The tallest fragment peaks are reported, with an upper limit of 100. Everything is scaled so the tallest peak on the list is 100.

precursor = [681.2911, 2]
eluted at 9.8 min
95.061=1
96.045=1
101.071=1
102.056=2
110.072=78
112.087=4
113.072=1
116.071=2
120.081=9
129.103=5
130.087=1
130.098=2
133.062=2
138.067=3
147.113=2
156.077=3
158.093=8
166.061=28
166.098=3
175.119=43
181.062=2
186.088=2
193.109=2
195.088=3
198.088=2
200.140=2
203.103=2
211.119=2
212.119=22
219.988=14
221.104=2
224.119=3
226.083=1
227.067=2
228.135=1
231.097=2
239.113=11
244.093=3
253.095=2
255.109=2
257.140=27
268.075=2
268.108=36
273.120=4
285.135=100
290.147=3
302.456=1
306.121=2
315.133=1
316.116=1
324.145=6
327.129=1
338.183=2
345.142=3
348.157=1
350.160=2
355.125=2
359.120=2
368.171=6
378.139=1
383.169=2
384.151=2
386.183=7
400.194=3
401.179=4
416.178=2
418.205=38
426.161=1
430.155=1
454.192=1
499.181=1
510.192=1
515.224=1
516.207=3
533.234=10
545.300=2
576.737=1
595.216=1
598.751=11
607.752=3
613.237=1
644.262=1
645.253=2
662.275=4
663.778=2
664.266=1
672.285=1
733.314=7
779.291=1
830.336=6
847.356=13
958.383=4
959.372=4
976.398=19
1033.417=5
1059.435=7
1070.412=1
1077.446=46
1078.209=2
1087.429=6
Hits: {"FHTENAEDQDR": 0.99}
Formula: C55H80N18O23 | Monoisotopic mass: 1360.5644 Da | Protein: Trehalose synthase complex regulatory subunit TSL1 (TSL1, P38427)
Fragment assignments:
  285.135 b2
  110.072 immonium H
  1077.446 y9
  175.119 y1
  418.205 y3
  257.140 a2
  976.398 y8
  847.356 y7
  239.113 internal-HT
  598.751 y10-H2O(2+)
  533.234 y4
  120.081 immonium F
  158.093 y1-NH3
  1059.435 y9-H2O
  733.314 y6
  386.183 b3
  830.336 y7-NH3
  368.171 b3-H2O
  662.275 y5
  112.087 immonium R-NH3
  958.383 y8-H2O
  273.120 y2-NH3
  959.372 y8-NH3
  401.179 y3-NH3
  244.093 internal-EN
  345.142 internal-TEN
  607.752 y10(2+)
  516.207 y4-NH3
  400.194 y3-H2O
  290.147 y2
  211.119 internal-HT-CO
  231.097 internal-TE
  645.253 y5-NH3
  102.056 immonium E
  416.178 internal-TENA
  186.088 internal-NA
  203.103 internal-TE-CO
  221.104 internal-HT-H2O
  359.120 internal-DQD
  101.071 immonium Q
  644.262 y5-H2O
  315.133 internal-ENA
  672.285 precursor-H2O(2+)
  327.129 internal-TEN-H2O
  316.116 internal-AED
  515.224 b4
  430.155 internal-NAED
  226.083 internal-EN-H2O

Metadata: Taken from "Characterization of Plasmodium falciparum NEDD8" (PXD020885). Sample origin: Saccharomyces cerevisiae. The sample was digested using trypsin. These are HCD spectra acquired on Q Exactive HF.